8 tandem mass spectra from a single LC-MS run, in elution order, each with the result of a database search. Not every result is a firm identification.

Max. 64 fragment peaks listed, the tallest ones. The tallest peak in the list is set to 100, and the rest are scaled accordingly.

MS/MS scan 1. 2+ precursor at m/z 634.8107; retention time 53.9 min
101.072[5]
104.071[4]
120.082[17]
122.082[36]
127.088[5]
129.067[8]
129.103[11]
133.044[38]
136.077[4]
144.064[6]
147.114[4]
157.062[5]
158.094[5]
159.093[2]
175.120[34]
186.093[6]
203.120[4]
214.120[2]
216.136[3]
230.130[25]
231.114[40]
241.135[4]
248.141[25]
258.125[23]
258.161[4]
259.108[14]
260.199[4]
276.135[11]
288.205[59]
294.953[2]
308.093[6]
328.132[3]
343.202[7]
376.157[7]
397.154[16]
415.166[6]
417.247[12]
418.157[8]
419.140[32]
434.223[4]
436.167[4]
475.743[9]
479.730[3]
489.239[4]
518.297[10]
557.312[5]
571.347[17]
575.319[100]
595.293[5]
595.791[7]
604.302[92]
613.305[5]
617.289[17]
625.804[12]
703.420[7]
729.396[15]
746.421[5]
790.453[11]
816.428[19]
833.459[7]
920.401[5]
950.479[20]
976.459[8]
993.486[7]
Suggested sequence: QFC(cam)SK(carb)GTEIR (0.90)
Mass error: +7.0 ppm
Bond coverage: 8 of 9
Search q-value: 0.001
Marked peaks: 175.120: y1, 288.205: y2, 417.247: y3, 518.297: y4, 575.319: y5, 746.421: y6, 833.459: y7, 993.486: y8, 276.135: b2, 436.167: b3, 158.094: y1-NH3, 557.312: y5-H2O, 729.396: y6-NH3, 816.428: y7-NH3, 976.459: y8-NH3, 258.125: b2-H2O, 259.108: b2-NH3, 418.157: b3-H2O, 419.140: b3-NH3, 101.072: a1, 248.141: a2, 625.804: parent-H2O++, 120.082: immonium F, 133.044: immonium C(cam)

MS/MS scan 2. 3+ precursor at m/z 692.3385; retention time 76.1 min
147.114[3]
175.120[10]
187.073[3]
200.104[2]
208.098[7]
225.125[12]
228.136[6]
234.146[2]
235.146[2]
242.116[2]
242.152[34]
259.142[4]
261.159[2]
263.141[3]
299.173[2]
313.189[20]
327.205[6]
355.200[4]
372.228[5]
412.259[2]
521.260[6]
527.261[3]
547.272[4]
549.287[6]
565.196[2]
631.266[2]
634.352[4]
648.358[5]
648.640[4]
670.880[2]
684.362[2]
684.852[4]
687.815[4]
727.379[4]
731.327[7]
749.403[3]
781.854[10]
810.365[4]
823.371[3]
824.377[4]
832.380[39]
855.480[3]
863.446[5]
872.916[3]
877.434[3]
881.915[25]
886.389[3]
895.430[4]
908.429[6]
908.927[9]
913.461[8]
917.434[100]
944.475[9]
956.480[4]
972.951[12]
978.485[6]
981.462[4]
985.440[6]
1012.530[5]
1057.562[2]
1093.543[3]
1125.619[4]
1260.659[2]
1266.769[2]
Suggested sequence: LQAVTTSLSC(cam)ENTVC(cam)TLR plus a sodium ion in place of a proton (+21.982 Da), site not determined (0.90)
Marked peaks: 175.120: y1, 549.287: y4, 648.358: y5, 749.403: y6, 863.446: y7, 687.815: y11++, 731.327: y12++, 781.854: y13++, 832.380: y14++, 881.915: y15++, 917.434: y16++, 981.462: y17++, 242.152: b2, 313.189: b3, 412.259: b4, 372.228: y3-NH3, 823.371: y14-H2O++, 872.916: y15-H2O++, 908.429: y16-H2O++, 908.927: y16-NH3++, 972.951: y17-NH3++, 225.125: b2-NH3, 684.362: b7-NH3, 200.104: QA internal, 299.173: QAV internal

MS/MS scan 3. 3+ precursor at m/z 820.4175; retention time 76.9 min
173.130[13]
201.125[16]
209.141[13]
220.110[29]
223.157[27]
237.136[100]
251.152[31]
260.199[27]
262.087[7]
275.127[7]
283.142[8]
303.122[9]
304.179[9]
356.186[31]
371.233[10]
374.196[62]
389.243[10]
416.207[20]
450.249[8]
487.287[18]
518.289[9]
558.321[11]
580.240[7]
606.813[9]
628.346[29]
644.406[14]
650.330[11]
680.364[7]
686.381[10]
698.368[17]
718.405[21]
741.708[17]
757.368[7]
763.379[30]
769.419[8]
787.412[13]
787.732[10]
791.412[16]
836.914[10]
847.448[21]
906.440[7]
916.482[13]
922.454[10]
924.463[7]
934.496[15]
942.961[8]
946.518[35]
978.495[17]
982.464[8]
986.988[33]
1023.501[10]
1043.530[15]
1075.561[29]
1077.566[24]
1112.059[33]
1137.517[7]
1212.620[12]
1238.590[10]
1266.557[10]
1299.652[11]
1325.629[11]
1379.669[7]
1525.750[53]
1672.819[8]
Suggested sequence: VHHIAQTFPESHEVESLEELK (0.75)
Marked peaks: 260.199: y2, 389.243: y3, 518.289: y4, 718.405: y6, 847.448: y7, 946.518: y8, 1075.561: y9, 1212.620: y10, 606.813: y10++, 1299.652: y11, 650.330: y11++, 1525.750: y13, 763.379: y13++, 1672.819: y14, 836.914: y14++, 986.988: y17++, 1043.530: y18++, 1112.059: y19++, 741.708: y19+++, 237.136: b2, 374.196: b3, 487.287: b4, 558.321: b5, 686.381: b6, 934.496: b8, 757.368: b13++, 371.233: y3-H2O, 942.961: y16-NH3++, 356.186: b3-H2O, 769.419: b7-H2O, 916.482: b8-H2O, 209.141: a2, 173.130: SL-CO internal, 201.125: SL internal, 223.157: HI-CO internal, 251.152: HI internal, 275.127: HH internal, 450.249: HIAQ internal, 580.240: PESHE internal

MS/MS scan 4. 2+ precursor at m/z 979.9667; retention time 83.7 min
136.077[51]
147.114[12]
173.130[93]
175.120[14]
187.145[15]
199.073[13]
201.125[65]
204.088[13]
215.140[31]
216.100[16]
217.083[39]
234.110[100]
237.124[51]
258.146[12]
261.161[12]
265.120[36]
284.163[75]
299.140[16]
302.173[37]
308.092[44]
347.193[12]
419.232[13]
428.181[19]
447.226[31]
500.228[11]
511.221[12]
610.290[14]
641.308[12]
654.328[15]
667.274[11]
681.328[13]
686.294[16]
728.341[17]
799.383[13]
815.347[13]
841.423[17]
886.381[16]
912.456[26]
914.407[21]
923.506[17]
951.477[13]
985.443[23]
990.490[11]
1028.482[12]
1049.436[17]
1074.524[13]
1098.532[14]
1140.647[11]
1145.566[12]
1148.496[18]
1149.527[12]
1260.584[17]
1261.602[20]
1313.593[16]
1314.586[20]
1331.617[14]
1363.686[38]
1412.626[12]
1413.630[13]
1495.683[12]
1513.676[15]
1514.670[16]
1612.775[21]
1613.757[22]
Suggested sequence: TVTYYADASGFHAEVITN (0.99)
Mass error: +6.7 ppm
Bond coverage: 10 of 17
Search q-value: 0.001
Specificity: one end was not made by the enzyme
Marked peaks: 234.110: y2, 347.193: y3, 1074.524: y10, 1145.566: y11, 1260.584: y12, 1331.617: y13, 201.125: b2, 302.173: b3, 1313.593: b12, 1513.676: b14, 216.100: y2-H2O, 217.083: y2-NH3, 912.456: y8-H2O, 1314.586: y13-NH3, 284.163: b3-H2O, 447.226: b4-H2O, 610.290: b5-H2O, 681.328: b6-H2O, 1495.683: b14-H2O, 173.130: a2, 187.145: IT-CO internal, 215.140: IT internal, 237.124: TY-CO internal, 265.120: TY internal, 428.181: TYY internal, 136.077: immonium Y, 1514.670: b14 isotope

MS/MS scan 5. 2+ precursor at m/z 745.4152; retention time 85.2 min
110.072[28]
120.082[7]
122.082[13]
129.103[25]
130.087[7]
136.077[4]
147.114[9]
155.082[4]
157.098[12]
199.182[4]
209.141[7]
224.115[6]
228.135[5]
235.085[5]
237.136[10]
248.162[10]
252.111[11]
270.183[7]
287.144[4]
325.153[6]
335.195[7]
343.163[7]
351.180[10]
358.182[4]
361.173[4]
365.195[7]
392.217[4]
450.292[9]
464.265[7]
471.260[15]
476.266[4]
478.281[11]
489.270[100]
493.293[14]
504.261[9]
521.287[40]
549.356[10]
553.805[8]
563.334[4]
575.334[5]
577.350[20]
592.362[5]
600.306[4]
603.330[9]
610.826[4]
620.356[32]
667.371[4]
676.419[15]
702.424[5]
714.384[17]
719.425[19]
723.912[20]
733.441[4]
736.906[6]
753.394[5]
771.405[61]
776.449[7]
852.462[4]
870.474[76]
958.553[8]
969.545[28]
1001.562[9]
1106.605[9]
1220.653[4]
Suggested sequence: (carb)-LLNHVVGPQPGSTK (0.85)
Mass error: +7.4 ppm
Bond coverage: 12 of 13
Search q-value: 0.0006
Marked peaks: 147.114: y1, 248.162: y2, 335.195: y3, 392.217: y4, 489.270: y5, 714.384: y7, 771.405: y8, 870.474: y9, 969.545: y10, 1106.605: y11, 553.805: y11++, 1220.653: y12, 610.826: y12++, 667.371: y13++, 157.098: b1, 270.183: b2, 521.287: b4, 620.356: b5, 719.425: b6, 776.449: b7, 1001.562: b9, 130.087: y1-NH3, 471.260: y5-H2O, 600.306: y6-NH3, 753.394: y8-H2O, 852.462: y9-H2O, 476.266: y10-H2O++, 504.261: b4-NH3, 603.330: b5-NH3, 129.103: a1, 493.293: a4, 592.362: a5, 736.906: parent-NH3++, 155.082: GP internal, 209.141: HV-CO internal, 224.115: NH-CO internal, 228.135: LN internal, 237.136: HV internal, 252.111: NH internal, 343.163: PGST internal, 351.180: NHV internal, 365.195: LNH internal, 464.265: LNHV internal, 110.072: immonium H

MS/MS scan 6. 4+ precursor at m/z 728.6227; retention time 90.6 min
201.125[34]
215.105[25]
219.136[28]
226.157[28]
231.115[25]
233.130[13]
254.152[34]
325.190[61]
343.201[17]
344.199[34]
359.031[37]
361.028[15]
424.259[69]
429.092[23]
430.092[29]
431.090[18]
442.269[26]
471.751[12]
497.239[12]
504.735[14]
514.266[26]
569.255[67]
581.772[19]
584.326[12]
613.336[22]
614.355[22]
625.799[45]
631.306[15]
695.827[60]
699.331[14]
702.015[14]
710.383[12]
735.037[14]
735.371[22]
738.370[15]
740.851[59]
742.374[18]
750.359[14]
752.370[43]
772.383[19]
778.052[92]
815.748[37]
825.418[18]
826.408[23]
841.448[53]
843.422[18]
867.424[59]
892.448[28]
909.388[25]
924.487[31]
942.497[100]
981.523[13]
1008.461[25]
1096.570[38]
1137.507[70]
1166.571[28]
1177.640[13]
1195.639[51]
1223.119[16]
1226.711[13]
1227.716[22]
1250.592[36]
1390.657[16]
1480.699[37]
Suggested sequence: VDGNKVDLTPGVPYSHTAHDVELFTVT (0.90)
Mass error: +7.5 ppm
Bond coverage: 12 of 26
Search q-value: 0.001
Specificity: one end was not made by the enzyme
Marked peaks: 219.136: y2, 215.105: b2, 514.266: b5, 613.336: b6, 841.448: b8, 942.497: b9, 471.751: b9++, 1096.570: b11, 1195.639: b12, 702.015: b20+++, 735.037: b21+++, 1166.571: b22++, 778.052: b22+++, 1223.119: b23++, 815.748: b23+++, 201.125: y2-H2O, 497.239: b5-NH3, 924.487: b9-H2O, 1177.640: b12-H2O, 254.152: PGV internal, 343.201: KVD internal, 735.371: b21+++ isotope

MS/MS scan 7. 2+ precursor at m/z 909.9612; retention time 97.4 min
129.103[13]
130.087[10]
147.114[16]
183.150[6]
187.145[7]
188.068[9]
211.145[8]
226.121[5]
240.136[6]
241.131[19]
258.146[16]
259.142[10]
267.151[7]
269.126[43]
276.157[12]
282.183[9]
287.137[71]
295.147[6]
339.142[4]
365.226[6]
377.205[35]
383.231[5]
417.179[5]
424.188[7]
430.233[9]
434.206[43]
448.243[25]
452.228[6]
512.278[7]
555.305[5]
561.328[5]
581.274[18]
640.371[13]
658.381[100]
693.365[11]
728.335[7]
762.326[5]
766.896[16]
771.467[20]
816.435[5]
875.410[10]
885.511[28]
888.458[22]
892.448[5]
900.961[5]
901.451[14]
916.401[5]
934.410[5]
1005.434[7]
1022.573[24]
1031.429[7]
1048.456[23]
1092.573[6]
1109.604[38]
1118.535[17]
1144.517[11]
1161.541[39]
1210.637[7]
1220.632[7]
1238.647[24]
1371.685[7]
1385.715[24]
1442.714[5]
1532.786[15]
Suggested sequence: (carb)-GSVFFESHNLPLATEK (0.80)
Marked peaks: 147.114: y1, 276.157: y2, 377.205: y3, 448.243: y4, 561.328: y5, 658.381: y6, 771.467: y7, 885.511: y8, 1022.573: y9, 1109.604: y10, 555.305: y10++, 1238.647: y11, 1385.715: y12, 693.365: y12++, 1532.786: y13, 766.896: y13++, 816.435: y14++, 188.068: b2, 287.137: b3, 434.206: b4, 581.274: b5, 934.410: b8, 1048.456: b9, 1161.541: b10, 1371.685: b12, 1442.714: b13, 129.103: y1-H2O, 130.087: y1-NH3, 258.146: y2-H2O, 430.233: y4-H2O, 640.371: y6-H2O, 1092.573: y10-NH3, 1220.632: y11-H2O, 269.126: b3-H2O, 916.401: b8-H2O, 1031.429: b9-NH3, 1144.517: b10-NH3, 259.142: a3, 900.961: parent-H2O++, 901.451: parent-NH3++, 183.150: LP-CO internal, 211.145: LP internal, 267.151: FF-CO internal, 282.183: PLA internal, 295.147: FF internal, 339.142: SHN internal, 383.231: PLAT internal, 424.188: FFE internal, 452.228: SHNL internal, 512.278: PLATE internal

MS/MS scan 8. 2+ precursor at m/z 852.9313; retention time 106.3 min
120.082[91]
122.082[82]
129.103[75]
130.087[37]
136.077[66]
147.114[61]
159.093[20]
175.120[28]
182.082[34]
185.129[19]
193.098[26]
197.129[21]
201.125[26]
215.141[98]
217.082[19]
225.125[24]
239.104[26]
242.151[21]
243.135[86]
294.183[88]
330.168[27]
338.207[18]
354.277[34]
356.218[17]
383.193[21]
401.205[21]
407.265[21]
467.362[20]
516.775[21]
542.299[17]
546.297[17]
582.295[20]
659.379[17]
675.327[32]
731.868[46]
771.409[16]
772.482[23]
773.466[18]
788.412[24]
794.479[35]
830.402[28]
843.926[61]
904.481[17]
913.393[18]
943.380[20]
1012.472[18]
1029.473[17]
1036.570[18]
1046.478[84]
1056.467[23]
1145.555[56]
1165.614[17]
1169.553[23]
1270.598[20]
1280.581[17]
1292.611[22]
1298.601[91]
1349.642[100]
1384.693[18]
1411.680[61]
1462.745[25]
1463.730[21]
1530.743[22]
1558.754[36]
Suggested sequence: ELIGFVSEGSQELFK plus a sodium ion in place of a proton (+21.982 Da), site not determined (0.90)
Marked peaks: 147.114: y1, 294.183: y2, 407.265: y3, 1046.478: y9, 1145.555: y10, 1292.611: y11, 1349.642: y12, 675.327: y12++, 1462.745: y13, 731.868: y13++, 788.412: y14++, 243.135: b2, 356.218: b3, 659.379: b6, 1169.553: b11, 1298.601: b12, 1411.680: b13, 1558.754: b14, 129.103: y1-H2O, 130.087: y1-NH3, 1029.473: y9-NH3, 225.125: b2-H2O, 338.207: b3-H2O, 542.299: b5-H2O, 1280.581: b12-H2O, 215.141: a2, 1270.598: a12, 843.926: parent-H2O++, 120.082: immonium F

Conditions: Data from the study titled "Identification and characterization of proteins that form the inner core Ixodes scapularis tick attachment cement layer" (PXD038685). Organisms in this study: Ixodes scapularis and Oryctolagus cuniculus. Laser-captured cement from skin cryosections extracted in urea buffer, reduced (TCEP), alkylated (iodoacetamide), trypsin-digested in solution; nanoflow reversed-phase C18 LC-MS/MS on Easy NanoLC II with Q Exactive, searched against tick and rabbit proteins. Sample details: extract: urea protein extract, trypsin digest. Proteins were cut into peptides with trypsin. Spectra were acquired on Q Exactive HF.